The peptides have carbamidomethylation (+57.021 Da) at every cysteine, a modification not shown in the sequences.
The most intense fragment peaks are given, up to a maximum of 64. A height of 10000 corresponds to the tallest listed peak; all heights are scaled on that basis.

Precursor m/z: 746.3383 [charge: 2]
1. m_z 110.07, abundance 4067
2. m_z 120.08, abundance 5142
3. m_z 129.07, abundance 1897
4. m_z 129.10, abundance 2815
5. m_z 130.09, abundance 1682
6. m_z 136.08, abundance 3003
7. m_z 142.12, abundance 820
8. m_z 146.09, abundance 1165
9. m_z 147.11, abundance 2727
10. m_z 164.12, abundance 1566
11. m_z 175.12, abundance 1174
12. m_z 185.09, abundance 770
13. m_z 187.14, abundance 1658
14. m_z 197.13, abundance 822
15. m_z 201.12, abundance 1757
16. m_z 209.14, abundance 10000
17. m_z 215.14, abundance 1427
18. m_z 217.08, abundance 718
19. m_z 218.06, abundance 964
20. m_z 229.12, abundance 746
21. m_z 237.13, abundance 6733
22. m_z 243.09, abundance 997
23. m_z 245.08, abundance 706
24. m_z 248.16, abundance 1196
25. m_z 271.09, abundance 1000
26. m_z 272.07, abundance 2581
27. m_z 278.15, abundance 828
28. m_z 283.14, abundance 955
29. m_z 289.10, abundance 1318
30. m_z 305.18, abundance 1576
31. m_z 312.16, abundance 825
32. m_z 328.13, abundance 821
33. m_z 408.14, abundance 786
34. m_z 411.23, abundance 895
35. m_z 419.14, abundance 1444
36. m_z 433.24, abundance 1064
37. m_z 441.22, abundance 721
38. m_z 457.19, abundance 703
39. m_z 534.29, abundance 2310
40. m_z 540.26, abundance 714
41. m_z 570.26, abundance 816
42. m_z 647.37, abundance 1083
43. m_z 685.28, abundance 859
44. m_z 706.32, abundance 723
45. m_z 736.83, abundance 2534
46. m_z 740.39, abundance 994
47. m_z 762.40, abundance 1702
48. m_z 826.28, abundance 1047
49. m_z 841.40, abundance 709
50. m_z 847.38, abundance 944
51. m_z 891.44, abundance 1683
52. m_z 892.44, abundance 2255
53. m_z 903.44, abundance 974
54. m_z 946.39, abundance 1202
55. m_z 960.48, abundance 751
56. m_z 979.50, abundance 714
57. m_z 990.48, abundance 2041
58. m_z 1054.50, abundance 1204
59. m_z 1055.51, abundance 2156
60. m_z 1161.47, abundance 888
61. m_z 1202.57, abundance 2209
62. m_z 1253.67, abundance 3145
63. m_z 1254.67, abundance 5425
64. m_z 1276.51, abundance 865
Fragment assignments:
- 147.11: y1
- 248.16: y2
- 411.23: y3
- 540.26: y4
- 740.39: y6
- 903.44: y7
- 990.48: y8
- 218.06: b2
- 129.10: y1-H2O
- 130.09: y1-NH3
- 136.08: immonium Y
Interpretation: GCNGLSYSLEYTK, very likely
Chemical formula: C64H98N16O23S
Calculated mass: 1490.6711 Da
Explained intensity: 16%
Precursor neutral mass: 1490.662 Da
Residues whose order the peaks leave open: G1-C2, N3-L5, S8-L9
Looks chimeric with: QCFYEDITQGTK [z=2] - b2 289.10, y3 305.18, y4 433.24, y5 534.29, y6 647.37, y7 762.40, y8 891.44, y9 1054.50

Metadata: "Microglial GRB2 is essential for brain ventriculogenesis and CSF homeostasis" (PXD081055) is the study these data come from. The sample was obtained from Mus musculus. Sample conditions: material: whole brain; genotype: microglia-specific Grb2 knockout (Cx3cr1-Cre Grb2 fl/fl); health: hydrocephalus. Digestion enzyme: trypsin. Measured on Q Exactive Plus (HCD).